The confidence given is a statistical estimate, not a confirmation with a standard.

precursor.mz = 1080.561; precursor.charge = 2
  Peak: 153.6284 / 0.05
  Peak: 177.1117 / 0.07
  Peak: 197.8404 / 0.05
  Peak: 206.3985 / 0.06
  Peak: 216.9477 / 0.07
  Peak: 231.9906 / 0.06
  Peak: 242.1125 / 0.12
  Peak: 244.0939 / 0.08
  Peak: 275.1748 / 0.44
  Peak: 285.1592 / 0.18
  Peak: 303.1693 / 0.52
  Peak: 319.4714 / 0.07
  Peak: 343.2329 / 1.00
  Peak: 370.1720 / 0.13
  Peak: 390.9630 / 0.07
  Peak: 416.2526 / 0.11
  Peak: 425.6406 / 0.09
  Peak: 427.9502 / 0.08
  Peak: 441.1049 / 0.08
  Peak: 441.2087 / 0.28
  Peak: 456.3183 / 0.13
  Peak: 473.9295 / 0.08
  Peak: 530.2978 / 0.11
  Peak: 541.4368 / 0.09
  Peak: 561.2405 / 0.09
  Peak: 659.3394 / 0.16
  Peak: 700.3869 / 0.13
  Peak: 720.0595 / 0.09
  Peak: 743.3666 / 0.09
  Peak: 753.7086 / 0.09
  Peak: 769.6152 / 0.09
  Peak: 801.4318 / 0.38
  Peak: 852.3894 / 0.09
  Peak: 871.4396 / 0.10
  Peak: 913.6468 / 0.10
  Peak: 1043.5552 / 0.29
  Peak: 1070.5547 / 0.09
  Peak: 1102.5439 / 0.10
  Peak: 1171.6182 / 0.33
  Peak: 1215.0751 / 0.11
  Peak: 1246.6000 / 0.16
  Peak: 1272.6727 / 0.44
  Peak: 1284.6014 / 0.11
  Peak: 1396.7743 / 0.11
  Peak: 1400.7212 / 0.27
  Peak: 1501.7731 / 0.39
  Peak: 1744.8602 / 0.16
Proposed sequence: (+42.01)-LFLNETQTQEITEDIPVK - 99%
Calculated mass: 2159.0998 Da; Cleavages seen: 13 of 17; Source protein: Isoleucine--tRNA ligase, cytoplasmic (IARS1, P41252); Position in protein: 1227-1244; Taxon: Homo sapiens
Fragment assignments:
  Peak: 153.6284 / 0.05 <?>
  Peak: 177.1117 / 0.07 <?>
  Peak: 197.8404 / 0.05 <?>
  Peak: 206.3985 / 0.06 <?>
  Peak: 216.9477 / 0.07 <?>
  Peak: 231.9906 / 0.06 <?>
  Peak: 242.1125 / 0.12 <?>
  Peak: 244.0939 / 0.08 <internal-NE>
  Peak: 275.1748 / 0.44 <a2>
  Peak: 285.1592 / 0.18 <b2-H2O>
  Peak: 303.1693 / 0.52 <b2>
  Peak: 319.4714 / 0.07 <?>
  Peak: 343.2329 / 1.00 <y3>
  Peak: 370.1720 / 0.13 <?>
  Peak: 390.9630 / 0.07 <?>
  Peak: 416.2526 / 0.11 <b3>
  Peak: 425.6406 / 0.09 <?>
  Peak: 427.9502 / 0.08 <?>
  Peak: 441.1049 / 0.08 <?>
  Peak: 441.2087 / 0.28 <?>
  Peak: 456.3183 / 0.13 <y4>
  Peak: 473.9295 / 0.08 <?>
  Peak: 530.2978 / 0.11 <b4>
  Peak: 541.4368 / 0.09 <?>
  Peak: 561.2405 / 0.09 <?>
  Peak: 659.3394 / 0.16 <b5>
  Peak: 700.3869 / 0.13 <y6>
  Peak: 720.0595 / 0.09 <?>
  Peak: 743.3666 / 0.09 <b6-NH3>
  Peak: 753.7086 / 0.09 <?>
  Peak: 769.6152 / 0.09 <?>
  Peak: 801.4318 / 0.38 <y7>
  Peak: 852.3894 / 0.09 <?>
  Peak: 871.4396 / 0.10 <?>
  Peak: 913.6468 / 0.10 <?>
  Peak: 1043.5552 / 0.29 <y9>
  Peak: 1070.5547 / 0.09 <?>
  Peak: 1102.5439 / 0.10 <?>
  Peak: 1171.6182 / 0.33 <y10>
  Peak: 1215.0751 / 0.11 <?>
  Peak: 1246.6000 / 0.16 <b10>
  Peak: 1272.6727 / 0.44 <y11>
  Peak: 1284.6014 / 0.11 <?>
  Peak: 1396.7743 / 0.11 <?>
  Peak: 1400.7212 / 0.27 <y12>
  Peak: 1501.7731 / 0.39 <y13>
  Peak: 1744.8602 / 0.16 <y15>

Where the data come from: The analysed material came from Homo sapiens. Recorded for this sample: strain: A549; material: cells; treatment: TNF-alpha; extract: FLAG-TNF receptor complex pull-down, in-gel digestion; method: SILAC labelling; fraction: 2. The peptides come from proteins digested with trypsin. Fragmentation by HCD.